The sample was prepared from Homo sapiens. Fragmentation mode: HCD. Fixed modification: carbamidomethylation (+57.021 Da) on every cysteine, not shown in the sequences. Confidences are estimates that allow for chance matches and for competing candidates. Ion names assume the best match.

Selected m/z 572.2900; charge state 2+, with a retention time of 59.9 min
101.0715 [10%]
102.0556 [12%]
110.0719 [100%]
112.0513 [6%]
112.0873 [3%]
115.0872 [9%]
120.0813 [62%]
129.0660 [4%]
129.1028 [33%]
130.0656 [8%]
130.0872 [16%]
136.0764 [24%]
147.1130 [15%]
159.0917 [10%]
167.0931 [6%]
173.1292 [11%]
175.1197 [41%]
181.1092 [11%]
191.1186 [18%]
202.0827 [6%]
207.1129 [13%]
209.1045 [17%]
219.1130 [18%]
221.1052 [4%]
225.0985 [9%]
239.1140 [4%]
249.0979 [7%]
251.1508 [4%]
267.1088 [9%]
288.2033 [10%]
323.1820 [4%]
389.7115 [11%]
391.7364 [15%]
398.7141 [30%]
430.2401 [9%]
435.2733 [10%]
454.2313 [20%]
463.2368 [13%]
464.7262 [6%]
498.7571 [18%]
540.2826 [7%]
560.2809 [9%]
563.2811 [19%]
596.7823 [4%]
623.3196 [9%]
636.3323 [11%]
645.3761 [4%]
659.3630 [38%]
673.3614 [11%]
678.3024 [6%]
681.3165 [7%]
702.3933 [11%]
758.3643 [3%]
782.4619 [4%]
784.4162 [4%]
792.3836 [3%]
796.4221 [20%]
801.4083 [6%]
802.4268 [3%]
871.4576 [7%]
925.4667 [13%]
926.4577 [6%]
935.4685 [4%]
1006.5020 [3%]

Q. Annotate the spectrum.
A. 175.1197: y1; 288.2033: y2; 435.2733: y3; 659.3630: y5; 796.4221: y6; 398.7141: y6++; 925.4667: y7; 463.2368: y7++; 498.7571: y8++; 219.1130: b2; 389.7115: y6-H2O++; 454.2313: y7-H2O++; 191.1186: a2; 563.2811: prec-H2O++; 225.0985: HS internal; 239.1140: EH-CO internal; 249.0979: EH-H2O internal; 267.1088: EH internal; 102.0556: imm. E; 110.0719: imm. H; 112.0873: imm. R-NH3; 120.0813: imm. F

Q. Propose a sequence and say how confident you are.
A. FAEHSHFLR
ID confidence: 0.99

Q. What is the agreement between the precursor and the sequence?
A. m/z (calc) = 572.2883; error = +2.9 ppm.

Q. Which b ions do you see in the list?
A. b2.